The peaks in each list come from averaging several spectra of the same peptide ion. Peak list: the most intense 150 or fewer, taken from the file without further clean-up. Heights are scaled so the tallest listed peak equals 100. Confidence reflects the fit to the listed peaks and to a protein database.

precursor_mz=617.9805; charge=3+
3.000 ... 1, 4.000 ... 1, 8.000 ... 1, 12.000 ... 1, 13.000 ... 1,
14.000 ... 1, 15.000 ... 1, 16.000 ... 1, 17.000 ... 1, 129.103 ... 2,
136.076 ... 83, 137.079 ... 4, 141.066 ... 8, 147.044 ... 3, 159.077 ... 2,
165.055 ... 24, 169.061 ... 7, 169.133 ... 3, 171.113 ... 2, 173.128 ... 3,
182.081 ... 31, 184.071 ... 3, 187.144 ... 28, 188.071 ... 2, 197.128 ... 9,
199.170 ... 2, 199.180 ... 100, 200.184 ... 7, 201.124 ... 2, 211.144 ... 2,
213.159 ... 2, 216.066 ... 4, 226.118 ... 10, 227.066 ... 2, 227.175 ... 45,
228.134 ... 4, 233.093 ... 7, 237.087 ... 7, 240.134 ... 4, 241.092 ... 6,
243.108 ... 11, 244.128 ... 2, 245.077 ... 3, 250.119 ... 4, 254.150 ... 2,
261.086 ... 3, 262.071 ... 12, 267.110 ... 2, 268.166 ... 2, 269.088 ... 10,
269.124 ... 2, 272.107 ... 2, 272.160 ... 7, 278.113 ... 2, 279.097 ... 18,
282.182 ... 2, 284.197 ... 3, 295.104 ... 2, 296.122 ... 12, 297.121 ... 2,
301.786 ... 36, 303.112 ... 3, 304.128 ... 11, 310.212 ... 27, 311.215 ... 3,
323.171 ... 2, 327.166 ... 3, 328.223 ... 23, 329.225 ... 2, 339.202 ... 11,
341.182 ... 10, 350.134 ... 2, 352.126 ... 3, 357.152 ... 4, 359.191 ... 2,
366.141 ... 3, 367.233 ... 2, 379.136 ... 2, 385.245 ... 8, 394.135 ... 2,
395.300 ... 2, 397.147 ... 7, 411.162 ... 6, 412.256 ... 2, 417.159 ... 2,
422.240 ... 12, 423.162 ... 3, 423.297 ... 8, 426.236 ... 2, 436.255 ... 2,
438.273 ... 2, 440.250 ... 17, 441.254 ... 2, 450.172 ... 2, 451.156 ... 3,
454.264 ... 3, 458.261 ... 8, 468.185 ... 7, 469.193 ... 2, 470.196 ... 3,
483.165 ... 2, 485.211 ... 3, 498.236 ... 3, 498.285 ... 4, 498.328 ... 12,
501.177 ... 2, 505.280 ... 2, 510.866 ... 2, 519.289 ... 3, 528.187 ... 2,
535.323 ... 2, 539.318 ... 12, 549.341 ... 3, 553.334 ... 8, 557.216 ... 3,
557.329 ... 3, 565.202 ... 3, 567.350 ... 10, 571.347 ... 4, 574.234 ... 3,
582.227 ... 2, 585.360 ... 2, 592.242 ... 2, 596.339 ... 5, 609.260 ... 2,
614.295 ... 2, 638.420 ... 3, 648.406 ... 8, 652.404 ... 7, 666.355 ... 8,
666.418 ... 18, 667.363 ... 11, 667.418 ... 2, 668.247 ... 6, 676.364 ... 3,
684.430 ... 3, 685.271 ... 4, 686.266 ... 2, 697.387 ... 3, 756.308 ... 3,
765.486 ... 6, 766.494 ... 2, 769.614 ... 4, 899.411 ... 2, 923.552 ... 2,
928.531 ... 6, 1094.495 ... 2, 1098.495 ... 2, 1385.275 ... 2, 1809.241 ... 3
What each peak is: y1 +Y = 182.081, y2 +N = 296.122, y6 = 609.260, b2 +II = 227.175, b3 +T = 328.223, b5 +IG = 498.328, b6 +S = 585.360, b7 +V = 684.430, y2-H2O = 278.113, y2-NH3 = 279.097, y3-NH3 = 350.134, b3-H2O = 310.212, b4-H2O = 423.297, b6-H2O = 567.350, b7-H2O = 666.418, b8-H2O = 765.486, b10-H2O = 923.552, a2 = 199.180, internal GT-H2O = 141.066, internal GT = 159.077, internal IG = 171.113, internal GSV-H2O = 226.118, internal TM = 233.093, internal GGQ = 243.108, internal GSV = 244.128, internal TIG-H2O = 254.150, internal TIG = 272.160, internal MGN = 303.112, internal NGGQ = 357.152, internal TIGS = 359.191, internal ITIG = 385.245, immonium Y = 136.076, immonium Y 13C = 137.079, a2 13C = 200.184, y2 13C = 297.121, b3-H2O 13C = 311.215, b3 13C = 329.225, b7-H2O 13C = 667.418, b8-H2O 13C = 766.494
What it could be:
  IITIGSVVGTMGNGGQANY (prob. 0.90)
Modifications: none
Share of listed intensity explained: 50%
Organism: Escherichia coli
Stretches of unproven order: I4-G5, V8-N13, G14-A17

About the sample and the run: Organism(s): Escherichia coli. Fragmentation technique: HCD.